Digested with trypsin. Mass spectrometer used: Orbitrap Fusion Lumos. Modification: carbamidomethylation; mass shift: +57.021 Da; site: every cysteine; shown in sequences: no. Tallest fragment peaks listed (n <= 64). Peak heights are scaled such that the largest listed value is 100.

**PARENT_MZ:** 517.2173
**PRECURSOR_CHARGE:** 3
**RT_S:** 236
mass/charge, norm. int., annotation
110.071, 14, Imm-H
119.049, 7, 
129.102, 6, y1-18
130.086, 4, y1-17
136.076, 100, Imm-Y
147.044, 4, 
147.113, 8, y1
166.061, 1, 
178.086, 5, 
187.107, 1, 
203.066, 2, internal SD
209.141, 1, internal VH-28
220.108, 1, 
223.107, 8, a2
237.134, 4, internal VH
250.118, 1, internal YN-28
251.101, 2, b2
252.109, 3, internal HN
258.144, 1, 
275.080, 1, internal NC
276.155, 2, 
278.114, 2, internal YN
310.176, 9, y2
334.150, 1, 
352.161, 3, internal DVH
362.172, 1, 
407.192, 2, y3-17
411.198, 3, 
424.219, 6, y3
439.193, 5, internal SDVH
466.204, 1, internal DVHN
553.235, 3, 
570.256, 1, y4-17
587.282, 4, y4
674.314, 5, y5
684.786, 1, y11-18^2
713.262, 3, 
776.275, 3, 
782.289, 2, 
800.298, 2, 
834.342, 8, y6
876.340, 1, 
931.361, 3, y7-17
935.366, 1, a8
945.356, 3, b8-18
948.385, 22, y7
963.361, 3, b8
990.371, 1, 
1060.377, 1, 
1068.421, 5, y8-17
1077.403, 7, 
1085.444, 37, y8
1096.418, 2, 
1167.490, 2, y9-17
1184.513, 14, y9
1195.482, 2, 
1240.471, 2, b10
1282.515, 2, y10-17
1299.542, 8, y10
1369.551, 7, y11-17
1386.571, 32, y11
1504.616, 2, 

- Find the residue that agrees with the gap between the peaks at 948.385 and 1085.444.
  The residue matching the gap of 137.059 is histidine (H), residue mass 137.059.

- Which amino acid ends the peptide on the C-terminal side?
  Lysine (K)

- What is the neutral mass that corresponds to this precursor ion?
  Using (m/z − 1.00728) × 3, the mass is 1548.630 Da.

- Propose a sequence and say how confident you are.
  YSDVHNCSYNYK
Conf.: 0.99